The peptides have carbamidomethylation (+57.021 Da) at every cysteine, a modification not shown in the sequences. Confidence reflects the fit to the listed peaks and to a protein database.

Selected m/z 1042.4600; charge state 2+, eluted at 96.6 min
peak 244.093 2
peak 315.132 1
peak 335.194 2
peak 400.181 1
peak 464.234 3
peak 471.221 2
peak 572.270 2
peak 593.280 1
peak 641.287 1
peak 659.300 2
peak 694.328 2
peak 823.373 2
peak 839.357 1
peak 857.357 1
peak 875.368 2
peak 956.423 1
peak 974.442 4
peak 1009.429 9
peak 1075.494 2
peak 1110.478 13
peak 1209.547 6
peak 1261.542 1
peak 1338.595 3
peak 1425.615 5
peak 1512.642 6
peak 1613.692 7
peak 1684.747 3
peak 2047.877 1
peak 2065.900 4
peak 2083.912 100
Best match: GVNEATSSEVTGEETEETSK
Estimated probability: 99%
Modified residues: none
Elemental formula: C82H134N22O41
Calculated monoisotopic mass: 2082.9077 Da
Precursor mass error: -1.1 ppm
Cleavages seen: 13 of 19
Neutral mass: 2082.905 Da
Residues the ladder does not order: G1-E4, G12-E13, T18-K20
Peak identities: y3 (335.19); y4 (464.23); y5 (593.28); y6 (694.33); y7 (823.37); y9 (1009.43); y10 (1110.48); y11 (1209.55); y12 (1338.60); y13 (1425.62); y14 (1512.64); y15 (1613.69); y16 (1684.75); b4 (400.18); b5 (471.22); b6 (572.27); b7 (659.30); b9 (875.37); b10 (974.44); b11 (1075.49); b13 (1261.54); b7-H2O (641.29); b9-H2O (857.36); b10-H2O (956.42); parent (2083.91); internal NE (244.09); internal NEA (315.13)

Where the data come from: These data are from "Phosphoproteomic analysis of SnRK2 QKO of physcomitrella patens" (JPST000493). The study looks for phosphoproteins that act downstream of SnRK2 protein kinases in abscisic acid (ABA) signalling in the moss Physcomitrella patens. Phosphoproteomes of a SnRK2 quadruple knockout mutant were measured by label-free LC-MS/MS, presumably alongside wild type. Sample details: organism: Physcomitrella patens. Digestion enzyme: trypsin. Spectra were acquired on TripleTOF 5600.